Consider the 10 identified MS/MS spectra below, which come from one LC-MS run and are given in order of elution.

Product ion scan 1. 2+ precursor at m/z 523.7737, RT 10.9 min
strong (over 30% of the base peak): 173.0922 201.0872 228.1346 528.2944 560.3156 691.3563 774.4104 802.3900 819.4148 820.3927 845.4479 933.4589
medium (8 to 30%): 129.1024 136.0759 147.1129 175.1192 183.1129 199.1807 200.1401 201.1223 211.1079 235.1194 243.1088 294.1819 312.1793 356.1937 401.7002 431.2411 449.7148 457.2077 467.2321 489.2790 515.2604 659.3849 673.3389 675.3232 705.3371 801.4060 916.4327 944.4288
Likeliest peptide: LNQYPHFK
Assignment confidence: almost certain, 99%
Calculated monoisotopic mass: 1045.5345 Da
Mass error: -1.6 ppm
Interpreted peaks: 129.1024 -> y1-H2O; 136.0759 -> imm Y; 147.1129 -> y1; 200.1401 -> a2; 211.1079 -> b2-NH3; 228.1346 -> b2; 235.1194 -> int PH; 243.1088 -> int NQ; 294.1819 -> y2; 356.1937 -> b3; 401.7002 -> y6-NH3++; 431.2411 -> y3; 467.2321 -> y7++; 515.2604 -> p-NH3++; 528.2944 -> y4; 691.3563 -> y5; 802.3900 -> y6-NH3; 819.4148 -> y6; 916.4327 -> y7-NH3; 933.4589 -> y7

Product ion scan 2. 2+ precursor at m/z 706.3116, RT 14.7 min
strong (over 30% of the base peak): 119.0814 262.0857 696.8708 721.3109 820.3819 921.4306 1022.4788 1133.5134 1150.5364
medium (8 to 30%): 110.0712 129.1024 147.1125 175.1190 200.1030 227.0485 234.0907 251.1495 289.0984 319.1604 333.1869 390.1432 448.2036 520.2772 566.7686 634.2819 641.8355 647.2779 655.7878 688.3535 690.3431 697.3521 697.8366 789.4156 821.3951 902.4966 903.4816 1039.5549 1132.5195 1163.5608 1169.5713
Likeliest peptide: TC[Carbamidomethyl]QTTVSWEGDK
Assignment confidence: almost certain, 99%
Calculated monoisotopic mass: 1410.6085 Da
Mass error: +0.1 ppm
Interpreted peaks: 129.1024 -> y1-H2O; 147.1125 -> y1; 234.0907 -> a2; 262.0857 -> b2; 289.0984 -> int C[Carbamidomethyl]Q; 319.1604 -> y3; 390.1432 -> b3; 448.2036 -> y4; 566.7686 -> y10-H2O++; 634.2819 -> y5; 647.2779 -> y11-NH3++; 655.7878 -> y11++; 721.3109 -> y6; 820.3819 -> y7; 921.4306 -> y8; 1022.4788 -> y9; 1132.5195 -> y10-H2O; 1133.5134 -> y10-NH3; 1150.5364 -> y10

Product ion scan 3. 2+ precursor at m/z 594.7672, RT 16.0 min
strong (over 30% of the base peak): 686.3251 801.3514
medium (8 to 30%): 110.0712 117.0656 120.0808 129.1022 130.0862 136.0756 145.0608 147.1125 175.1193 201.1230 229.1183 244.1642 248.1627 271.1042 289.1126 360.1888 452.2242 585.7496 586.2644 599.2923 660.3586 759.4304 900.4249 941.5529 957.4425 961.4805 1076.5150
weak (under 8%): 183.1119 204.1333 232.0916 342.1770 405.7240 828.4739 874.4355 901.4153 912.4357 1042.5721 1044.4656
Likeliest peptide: SGSGVDSFYNR
Assignment confidence: almost certain, 99%
Calculated monoisotopic mass: 1187.5207 Da
Mass error: -0.7 ppm
Interpreted peaks: 117.0656 -> a2; 120.0808 -> imm F; 136.0756 -> imm Y; 145.0608 -> b2; 175.1193 -> y1; 232.0916 -> b3; 271.1042 -> b4-H2O; 289.1126 -> b4; 452.2242 -> y3; 599.2923 -> y4; 686.3251 -> y5; 801.3514 -> y6; 900.4249 -> y7; 957.4425 -> y8; 1044.4656 -> y9

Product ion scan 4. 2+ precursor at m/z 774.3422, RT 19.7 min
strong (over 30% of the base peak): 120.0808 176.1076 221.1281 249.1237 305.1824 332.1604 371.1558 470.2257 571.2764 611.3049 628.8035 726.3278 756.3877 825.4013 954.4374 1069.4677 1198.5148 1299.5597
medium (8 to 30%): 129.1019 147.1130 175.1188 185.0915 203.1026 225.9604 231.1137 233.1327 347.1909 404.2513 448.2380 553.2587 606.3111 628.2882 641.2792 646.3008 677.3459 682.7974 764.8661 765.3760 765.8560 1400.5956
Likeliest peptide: FTTEDEVDYTAEK
Assignment confidence: almost certain, 99%
Calculated monoisotopic mass: 1546.6675 Da
Mass error: +1.5 ppm
Interpreted peaks: 120.0808 -> imm F; 129.1019 -> y1-H2O; 147.1130 -> y1; 185.0915 -> int TT-H2O; 203.1026 -> int TT; 221.1281 -> a2; 231.1137 -> b2-H2O; 249.1237 -> b2; 332.1604 -> b3-H2O; 347.1909 -> y3; 448.2380 -> y4; 611.3049 -> y5; 641.2792 -> y11-H2O++; 726.3278 -> y6; 825.4013 -> y7; 954.4374 -> y8; 1069.4677 -> y9; 1198.5148 -> y10; 1299.5597 -> y11; 1400.5956 -> y12

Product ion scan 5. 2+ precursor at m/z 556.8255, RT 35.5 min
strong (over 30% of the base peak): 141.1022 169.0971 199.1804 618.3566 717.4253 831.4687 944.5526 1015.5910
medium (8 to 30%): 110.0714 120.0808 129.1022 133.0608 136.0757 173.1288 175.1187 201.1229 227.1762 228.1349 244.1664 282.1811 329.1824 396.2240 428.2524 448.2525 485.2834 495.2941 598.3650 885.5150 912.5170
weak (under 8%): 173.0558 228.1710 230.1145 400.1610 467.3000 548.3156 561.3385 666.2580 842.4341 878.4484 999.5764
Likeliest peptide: LSSNLLGGVPR
Assignment confidence: highly likely, 90%
Calculated monoisotopic mass: 1111.6350 Da
Mass error: +1.3 ppm
Interpreted peaks: 173.1288 -> a2; 175.1187 -> y1; 201.1229 -> b2; 448.2525 -> y9-NH3++; 485.2834 -> y5; 548.3156 -> p-NH3++; 598.3650 -> y6; 912.5170 -> y9
Looks chimeric with: PAINVGLSVSR (2+, m/z 556.82): 169.0971 -> b2; 282.1811 -> b3; 396.2240 -> b4; 495.2941 -> b5; 561.3385 -> y5; 618.3566 -> y6; 717.4253 -> y7; 831.4687 -> y8; 944.5526 -> y9; 1015.5910 -> y10

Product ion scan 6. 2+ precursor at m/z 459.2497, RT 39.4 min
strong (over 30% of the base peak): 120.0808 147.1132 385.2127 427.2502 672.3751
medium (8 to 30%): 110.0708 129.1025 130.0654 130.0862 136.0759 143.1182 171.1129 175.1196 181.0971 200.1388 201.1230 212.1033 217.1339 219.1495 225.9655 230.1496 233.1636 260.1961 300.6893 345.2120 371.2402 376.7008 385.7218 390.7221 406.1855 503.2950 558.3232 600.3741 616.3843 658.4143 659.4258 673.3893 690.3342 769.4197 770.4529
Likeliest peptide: M[Oxidation]PGLGWLK
Assignment confidence: highly likely, 90%
Calculated monoisotopic mass: 916.4841 Da
Mass error: +0.9 ppm
Interpreted peaks: 129.1025 -> y1-H2O; 130.0862 -> y1-NH3; 147.1132 -> y1; 181.0971 -> b2-CH4SO; 260.1961 -> y2; 427.2502 -> p-CH4SO++; 503.2950 -> y4; 616.3843 -> y5; 770.4529 -> y7

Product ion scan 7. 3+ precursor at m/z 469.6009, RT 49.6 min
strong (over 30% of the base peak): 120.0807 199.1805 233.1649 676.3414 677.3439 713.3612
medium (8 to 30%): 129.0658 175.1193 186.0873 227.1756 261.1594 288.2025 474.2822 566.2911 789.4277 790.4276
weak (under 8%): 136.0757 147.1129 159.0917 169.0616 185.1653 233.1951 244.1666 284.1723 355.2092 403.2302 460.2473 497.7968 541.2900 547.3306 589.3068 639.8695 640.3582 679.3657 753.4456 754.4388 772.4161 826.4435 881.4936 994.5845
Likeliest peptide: GAGQVLQLVWAHK
Assignment confidence: highly likely, 90%
Calculated monoisotopic mass: 1405.7830 Da
Mass error: -1.5 ppm
Interpreted peaks: 129.0658 -> b2; 147.1129 -> y1; 159.0917 -> imm W; 186.0873 -> b3; 284.1723 -> y2; 355.2092 -> y3; 497.7968 -> y8++; 541.2900 -> y4; 547.3306 -> y9++; 639.8695 -> y11++; 640.3582 -> y5; 753.4456 -> y6; 881.4936 -> y7; 994.5845 -> y8
Looks chimeric with: FLSDWIR (2+, m/z 468.75): 175.1193 -> y1; 261.1594 -> b2; 288.2025 -> y2; 474.2822 -> y3; 589.3068 -> y4; 676.3414 -> y5; 789.4277 -> y6

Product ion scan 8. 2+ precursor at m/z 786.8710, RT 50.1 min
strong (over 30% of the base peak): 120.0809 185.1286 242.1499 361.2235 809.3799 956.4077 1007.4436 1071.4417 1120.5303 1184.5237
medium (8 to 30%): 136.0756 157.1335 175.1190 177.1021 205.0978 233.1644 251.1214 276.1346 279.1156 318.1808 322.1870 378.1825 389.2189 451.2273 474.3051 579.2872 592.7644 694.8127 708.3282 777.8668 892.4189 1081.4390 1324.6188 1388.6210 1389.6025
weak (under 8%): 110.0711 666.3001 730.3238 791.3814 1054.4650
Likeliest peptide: LAGFLDM[Oxidation]TEQEFR
Assignment confidence: almost certain, 99%
Calculated monoisotopic mass: 1571.7290 Da
Mass error: -1.0 ppm
Interpreted peaks: 120.0809 -> imm F; 157.1335 -> a2; 175.1190 -> y1; 177.1021 -> int GF-CO; 185.1286 -> b2; 205.0978 -> int GF; 242.1499 -> b3; 276.1346 -> int AGF; 318.1808 -> int GFL; 322.1870 -> y2; 361.2235 -> a4; 389.2189 -> b4; 451.2273 -> y3; 579.2872 -> y4; 592.7644 -> y9++; 666.3001 -> y10++; 694.8127 -> y11++; 708.3282 -> y5; 730.3238 -> y12++; 777.8668 -> p-H2O++; 809.3799 -> y6; 892.4189 -> y7-CH4SO; 956.4077 -> y7; 1007.4436 -> y8-CH4SO; 1071.4417 -> y8; 1120.5303 -> y9-CH4SO; 1184.5237 -> y9; 1324.6188 -> y11-CH4SO; 1388.6210 -> y11

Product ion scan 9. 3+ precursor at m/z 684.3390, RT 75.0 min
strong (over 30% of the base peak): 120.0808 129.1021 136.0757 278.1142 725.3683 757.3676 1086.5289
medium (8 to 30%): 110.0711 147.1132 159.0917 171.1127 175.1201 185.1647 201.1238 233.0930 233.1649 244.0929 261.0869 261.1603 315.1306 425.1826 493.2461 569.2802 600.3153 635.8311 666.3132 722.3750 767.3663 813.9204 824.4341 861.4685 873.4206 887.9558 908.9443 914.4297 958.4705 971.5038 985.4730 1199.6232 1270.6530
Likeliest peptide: YNFINEALDFVGVHQER
Assignment confidence: almost certain, 99%
Calculated monoisotopic mass: 2049.9908 Da
Mass error: +2.1 ppm
Interpreted peaks: 110.0711 -> imm H; 120.0808 -> imm F; 136.0757 -> imm Y; 175.1201 -> y1; 233.1649 -> int FI-CO; 244.0929 -> int NE; 261.0869 -> b2-NH3; 261.1603 -> int FI; 278.1142 -> b2; 315.1306 -> int NEA; 425.1826 -> b3; 569.2802 -> y4; 600.3153 -> y10++; 635.8311 -> y11++; 725.3683 -> y6; 757.3676 -> y13++; 813.9204 -> y14++; 824.4341 -> y7; 971.5038 -> y8; 1086.5289 -> y9; 1199.6232 -> y10; 1270.6530 -> y11

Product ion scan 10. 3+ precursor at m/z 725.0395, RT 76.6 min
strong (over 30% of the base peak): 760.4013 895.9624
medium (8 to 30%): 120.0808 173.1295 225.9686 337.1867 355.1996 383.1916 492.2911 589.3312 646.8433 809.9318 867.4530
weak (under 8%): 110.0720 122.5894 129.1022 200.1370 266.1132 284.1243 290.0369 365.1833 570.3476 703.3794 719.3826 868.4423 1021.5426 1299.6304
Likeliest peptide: [Gln->pyro-Glu]-QATVGDVNIDRPGFLDFIGR
Assignment confidence: almost certain, 99%
Calculated monoisotopic mass: 2172.0964 Da
Mass error: +0.1 ppm
Interpreted peaks: 120.0808 -> imm F; 266.1132 -> b3-H2O; 284.1243 -> b3; 355.1996 -> a4; 365.1833 -> b4-H2O; 383.1916 -> b4; 492.2911 -> y4; 589.3312 -> y10++; 646.8433 -> y11++; 703.3794 -> y12++; 760.4013 -> y13++; 809.9318 -> y14++; 867.4530 -> y15++; 895.9624 -> y16++; 1021.5426 -> y9

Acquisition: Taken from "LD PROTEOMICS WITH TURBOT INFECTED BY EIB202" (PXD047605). Species sampled: Scophthalmus maximus. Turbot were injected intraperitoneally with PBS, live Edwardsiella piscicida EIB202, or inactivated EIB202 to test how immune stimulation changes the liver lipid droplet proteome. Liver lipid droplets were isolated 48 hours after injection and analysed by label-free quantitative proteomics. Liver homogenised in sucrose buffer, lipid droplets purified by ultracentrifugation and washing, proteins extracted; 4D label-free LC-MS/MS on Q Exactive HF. Sample details: material: liver lipid droplets; time: 48 hours post-injection; treatment: PBS injection (control). The protease here was trypsin. Precursors were fragmented using HCD; instrument: Q Exactive HF.